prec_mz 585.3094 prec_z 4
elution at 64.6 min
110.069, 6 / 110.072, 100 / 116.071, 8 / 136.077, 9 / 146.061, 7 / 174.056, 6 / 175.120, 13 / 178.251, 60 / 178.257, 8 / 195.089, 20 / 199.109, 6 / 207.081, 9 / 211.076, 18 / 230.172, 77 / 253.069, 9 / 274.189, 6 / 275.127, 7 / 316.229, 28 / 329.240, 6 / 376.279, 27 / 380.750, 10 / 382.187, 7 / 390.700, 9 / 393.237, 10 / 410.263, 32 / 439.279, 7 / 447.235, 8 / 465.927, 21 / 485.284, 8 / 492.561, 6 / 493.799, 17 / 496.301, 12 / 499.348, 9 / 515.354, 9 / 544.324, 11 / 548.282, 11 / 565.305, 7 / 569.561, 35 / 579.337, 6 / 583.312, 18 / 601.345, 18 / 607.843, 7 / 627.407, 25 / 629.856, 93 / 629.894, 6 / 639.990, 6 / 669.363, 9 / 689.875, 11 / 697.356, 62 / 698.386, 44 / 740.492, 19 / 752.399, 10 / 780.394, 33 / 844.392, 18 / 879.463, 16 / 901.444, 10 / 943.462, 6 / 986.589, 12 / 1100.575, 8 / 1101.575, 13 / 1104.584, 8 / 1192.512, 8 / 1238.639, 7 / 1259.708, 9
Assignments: 376.279 y1 +K(+229.16) | 316.229 y3++ +VR | 380.750 y4++ +E | 986.589 y6 +PE | 493.799 y6++ | 544.324 y7++ +T | 601.345 y8++ +N | 629.856 y9++ +G | 698.386 y10++ +H | 465.927 y10+++ | 393.237 b1 +(+229.16)-Y | 583.312 b2 +W(+3.99) | 697.356 b3 +N | 844.392 b4 +M(+15.99) | 943.462 b5 +V | 515.354 y2-NH3 | 485.284 y6-NH3++ | 689.875 y10-NH3++ | 565.305 b2-H2O | 780.394 b4-CH4SO | 879.463 b5-CH4SO | 669.363 a3 | 195.089 internal HG | 199.109 internal TP | 110.072 immonium H | 136.077 immonium Y | 230.172 cleaved tag
Interpretation: (+229.16)-YW(+3.99)NM(+15.99)VHGNTPEEVRK(+229.16) 90%
Modifications: a TMT 6/10/11-plex tag on the N-terminus, oxidation to kynurenine on W2, oxidation on M4 and a TMT 6/10/11-plex tag on K15
Molecular formula: C97[13C]8H162N26[15N]2O30S
Monoisotopic mass: 2337.1941 Da
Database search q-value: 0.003
Protein: NADPH-dependent FMN reductase (Dhaf_2588, B8FVA6)
Location: 151-165
Precursor neutral mass: 2337.208 Da
Stretches of unproven order: P10-E11, V13-R14

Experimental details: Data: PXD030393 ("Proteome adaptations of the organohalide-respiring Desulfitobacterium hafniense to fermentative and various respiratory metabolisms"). The sample material stems from Desulfitobacterium hafniense DCB-2. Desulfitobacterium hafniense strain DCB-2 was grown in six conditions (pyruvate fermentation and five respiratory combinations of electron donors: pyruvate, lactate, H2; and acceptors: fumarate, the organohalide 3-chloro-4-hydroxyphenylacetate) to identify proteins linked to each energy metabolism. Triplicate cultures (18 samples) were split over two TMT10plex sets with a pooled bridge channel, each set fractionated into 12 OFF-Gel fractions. Recorded for this sample: strain: DCB-2; material: cells; extract: OFF-Gel peptide fraction; fraction: 09. Proteins were cut into peptides with trypsin. The mass spectrometer used was Orbitrap Fusion Lumos, with HCD as the fragmentation method.